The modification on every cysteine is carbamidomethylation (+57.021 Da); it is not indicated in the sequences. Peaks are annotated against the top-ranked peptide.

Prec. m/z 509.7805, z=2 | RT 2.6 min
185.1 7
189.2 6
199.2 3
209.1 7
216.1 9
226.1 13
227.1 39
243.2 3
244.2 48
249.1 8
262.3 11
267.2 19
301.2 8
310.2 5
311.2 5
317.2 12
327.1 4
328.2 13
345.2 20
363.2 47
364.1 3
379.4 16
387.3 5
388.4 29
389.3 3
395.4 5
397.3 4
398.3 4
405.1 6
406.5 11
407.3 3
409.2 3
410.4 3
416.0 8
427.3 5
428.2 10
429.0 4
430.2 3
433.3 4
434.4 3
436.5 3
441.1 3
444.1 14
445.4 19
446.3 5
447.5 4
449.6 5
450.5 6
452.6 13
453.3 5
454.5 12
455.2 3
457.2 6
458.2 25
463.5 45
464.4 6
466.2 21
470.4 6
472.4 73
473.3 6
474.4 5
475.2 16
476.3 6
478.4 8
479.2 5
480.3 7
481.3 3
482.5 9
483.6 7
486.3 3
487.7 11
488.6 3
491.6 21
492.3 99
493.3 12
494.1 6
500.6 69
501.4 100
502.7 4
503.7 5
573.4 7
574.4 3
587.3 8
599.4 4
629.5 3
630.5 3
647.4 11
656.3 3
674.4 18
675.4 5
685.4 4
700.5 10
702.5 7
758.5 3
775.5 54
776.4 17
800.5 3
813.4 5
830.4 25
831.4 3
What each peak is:
189.2  y2+ +LG
445.4  y4+ +QK
573.4  y5+ +K
674.4  y6+ +T
775.5  y7+ +T
388.4  y7++
244.2  b2+ +NE
345.2  b3+ +T
702.5  b6+ +TKQ
830.4  b7+ +K
472.4  b8++ +L
758.5  y7-NH3+
226.1  b2-H2O+
227.1  b2-NH3+
327.1  b3-H2O+
328.2  b3-NH3+
428.2  b4-H2O+
685.4  b6-NH3+
813.4  b7-NH3+
216.1  a2+
317.2  a3+ or y3+
500.6  parent-H2O++
675.4  y6+ isotope
776.4  y7+ isotope
831.4  b7+ isotope
Best hit: NETTKQKLG (confidence 99%)
Modified residues: none; Chemical formula: C42H75N13O16; Theoretical neutral mass: 1017.5455 Da; Precursor mass error: +1.0 ppm; Explained intensity: 40%; Bond coverage: 7 of 8; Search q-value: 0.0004; Protein: Desmoplakin (DSP, P15924); Protein positions: 2265-2273; Organism: Homo sapiens; Residues whose order the peaks leave open: N1-E2

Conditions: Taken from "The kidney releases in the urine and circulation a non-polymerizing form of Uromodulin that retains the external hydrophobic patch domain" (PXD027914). Organism(s): Homo sapiens. Sample conditions: method: Orbitrap Fusion Lumos, chymotrypsin digest, CID. Digest: chymotrypsin. Fragmentation type: CID. Fragment tolerance: 0.5 m/z.